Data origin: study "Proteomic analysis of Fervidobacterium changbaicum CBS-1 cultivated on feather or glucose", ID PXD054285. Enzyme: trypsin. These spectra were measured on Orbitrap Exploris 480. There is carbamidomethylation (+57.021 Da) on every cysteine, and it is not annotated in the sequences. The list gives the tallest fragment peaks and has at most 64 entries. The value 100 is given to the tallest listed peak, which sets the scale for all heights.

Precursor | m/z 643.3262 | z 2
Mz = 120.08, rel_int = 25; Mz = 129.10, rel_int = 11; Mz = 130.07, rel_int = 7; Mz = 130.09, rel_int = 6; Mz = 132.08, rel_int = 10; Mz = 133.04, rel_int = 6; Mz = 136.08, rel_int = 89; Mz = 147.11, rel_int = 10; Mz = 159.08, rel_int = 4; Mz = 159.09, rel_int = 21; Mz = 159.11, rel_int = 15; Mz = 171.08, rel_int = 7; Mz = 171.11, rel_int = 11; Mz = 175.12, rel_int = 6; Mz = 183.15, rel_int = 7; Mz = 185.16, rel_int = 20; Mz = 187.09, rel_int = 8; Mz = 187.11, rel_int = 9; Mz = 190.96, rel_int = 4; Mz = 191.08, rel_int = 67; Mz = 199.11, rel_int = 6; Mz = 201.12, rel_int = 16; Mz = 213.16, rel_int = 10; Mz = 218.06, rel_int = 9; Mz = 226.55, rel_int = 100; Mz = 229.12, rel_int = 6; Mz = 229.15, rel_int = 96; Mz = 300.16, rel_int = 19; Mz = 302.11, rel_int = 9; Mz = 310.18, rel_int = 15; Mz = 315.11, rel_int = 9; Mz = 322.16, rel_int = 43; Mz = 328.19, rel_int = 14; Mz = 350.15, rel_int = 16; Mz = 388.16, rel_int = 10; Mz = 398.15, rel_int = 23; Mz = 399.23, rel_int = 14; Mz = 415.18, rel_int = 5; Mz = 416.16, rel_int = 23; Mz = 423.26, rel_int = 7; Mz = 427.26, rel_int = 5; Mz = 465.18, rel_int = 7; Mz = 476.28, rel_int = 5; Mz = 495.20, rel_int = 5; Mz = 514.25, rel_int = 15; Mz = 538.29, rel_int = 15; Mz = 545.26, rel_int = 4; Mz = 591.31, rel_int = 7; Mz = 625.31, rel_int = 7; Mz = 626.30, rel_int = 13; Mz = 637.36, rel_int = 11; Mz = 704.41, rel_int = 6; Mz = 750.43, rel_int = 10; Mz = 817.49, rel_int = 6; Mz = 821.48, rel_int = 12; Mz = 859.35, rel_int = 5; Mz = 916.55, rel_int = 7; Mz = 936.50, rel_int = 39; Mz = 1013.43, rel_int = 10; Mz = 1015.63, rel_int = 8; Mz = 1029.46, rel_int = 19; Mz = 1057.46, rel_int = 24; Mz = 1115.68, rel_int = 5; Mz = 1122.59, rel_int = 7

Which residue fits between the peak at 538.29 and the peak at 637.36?
Difference 99.07, in line with valine (V) (residue mass 99.07).

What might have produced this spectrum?
YWDALVDIYK (99%)

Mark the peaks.
136.08 immonium Y | 322.16 a2 | 936.50 y8 | 159.09 immonium W | 300.16 internal-DAL | 350.15 b2 | 538.29 y4 | 310.18 y2 | 399.23 internal-DALV | 328.19 internal-LVD | 821.48 y7 | 129.10 y1-H2O | 637.36 y5 | 750.43 y6 | 147.11 y1 | 423.26 y3 | 465.18 b3 | 1122.59 y9 | 130.09 y1-NH3

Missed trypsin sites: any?
Count: 0.

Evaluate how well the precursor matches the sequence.
A theoretical m/z of 643.3268 puts the error at -0.9 ppm.

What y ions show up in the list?
y1, y2, y3, y4, y5, y6, y7, y8 and y9.